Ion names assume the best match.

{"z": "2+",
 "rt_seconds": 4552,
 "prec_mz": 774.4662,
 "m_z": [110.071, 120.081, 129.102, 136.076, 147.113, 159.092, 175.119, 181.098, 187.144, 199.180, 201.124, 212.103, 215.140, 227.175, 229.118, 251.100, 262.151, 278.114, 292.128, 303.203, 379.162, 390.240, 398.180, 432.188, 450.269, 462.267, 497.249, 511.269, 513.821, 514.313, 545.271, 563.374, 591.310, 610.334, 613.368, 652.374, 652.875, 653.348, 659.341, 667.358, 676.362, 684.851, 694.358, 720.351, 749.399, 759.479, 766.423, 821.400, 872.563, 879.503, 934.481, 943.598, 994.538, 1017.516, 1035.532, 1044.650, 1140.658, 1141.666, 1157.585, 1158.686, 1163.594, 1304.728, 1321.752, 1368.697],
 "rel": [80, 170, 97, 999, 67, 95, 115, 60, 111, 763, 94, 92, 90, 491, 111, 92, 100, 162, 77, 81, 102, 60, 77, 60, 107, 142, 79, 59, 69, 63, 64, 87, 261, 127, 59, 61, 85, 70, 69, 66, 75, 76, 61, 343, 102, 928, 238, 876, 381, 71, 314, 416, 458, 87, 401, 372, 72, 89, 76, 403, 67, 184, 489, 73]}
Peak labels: y(1) +K (147.113), y(3) +GV (303.203), y(4) +F (450.269), y(7) +PVL (759.479), y(8) +L (872.563), y(9) +A (943.598), y(10) +T (1044.650), y(11) +N (1158.686), y(12) +Y (1321.752), b(2) +II (227.175), b(3) +Y (390.240), b(6) +NTA (676.362), y(1)-H2O (129.102), y(10)-H2O++ (513.821), y(10)-NH3++ (514.313), y(11)-NH3 (1141.666), y(12)-NH3 (1304.728), y(12)-H2O++ (652.374), y(12)-NH3++ (652.875), b(6)-NH3 (659.341), a(2) (199.180), int. YN (278.114), int. YNT (379.162), int. PVLFGV (613.368), imm(F) (120.081), imm(Y) (136.076)
Candidates:
1) IIYNTALPVLFGVK: confident, 99%
Precursor error: +3.6 ppm
Matched intensity: 55%
Precursor neutral mass: 1546.918 Da
Termini: one end was not made by the enzyme

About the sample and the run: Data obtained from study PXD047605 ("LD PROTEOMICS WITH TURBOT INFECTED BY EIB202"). Sample organism: Scophthalmus maximus. Conditions of this sample: material: liver lipid droplets; time: 48 hours post-injection; treatment: PBS injection (control). Digested with trypsin. Precursors were fragmented using HCD; instrument: Q Exactive HF.